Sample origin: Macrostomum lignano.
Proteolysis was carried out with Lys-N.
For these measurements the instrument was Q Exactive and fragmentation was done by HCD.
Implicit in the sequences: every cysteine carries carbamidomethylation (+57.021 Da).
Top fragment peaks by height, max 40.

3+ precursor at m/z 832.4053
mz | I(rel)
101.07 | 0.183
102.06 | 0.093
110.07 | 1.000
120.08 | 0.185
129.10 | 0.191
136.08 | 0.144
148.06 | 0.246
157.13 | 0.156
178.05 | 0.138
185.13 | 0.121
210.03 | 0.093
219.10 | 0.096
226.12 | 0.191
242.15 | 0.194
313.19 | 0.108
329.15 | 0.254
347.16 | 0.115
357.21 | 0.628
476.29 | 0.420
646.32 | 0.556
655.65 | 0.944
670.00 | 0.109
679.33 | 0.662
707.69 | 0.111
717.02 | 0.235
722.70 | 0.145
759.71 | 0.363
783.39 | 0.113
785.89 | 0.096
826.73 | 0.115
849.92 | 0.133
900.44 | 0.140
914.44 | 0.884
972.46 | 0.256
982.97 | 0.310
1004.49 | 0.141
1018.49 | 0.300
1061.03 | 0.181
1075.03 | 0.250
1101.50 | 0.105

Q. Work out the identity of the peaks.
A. 110.07 = immonium H; 914.44 = b16^2; 982.97 = b17^2; 1018.49 = b18^2; 972.46 = b9; 329.15 = y3-H2O; 1075.03 = b19^2; 148.06 = y1; 242.15 = int(LQ); 101.07 = immonium Q; 157.13 = a2; 849.92 = b15^2; 185.13 = b2; 347.16 = y3; 826.73 = precursor-NH3^3; 313.19 = int(ALQ); 1101.50 = b10; 219.10 = y2; 785.89 = b14^2; 102.06 = immonium E

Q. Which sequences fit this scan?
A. ALDAQRMADELRAEQEHALQAE [near certain]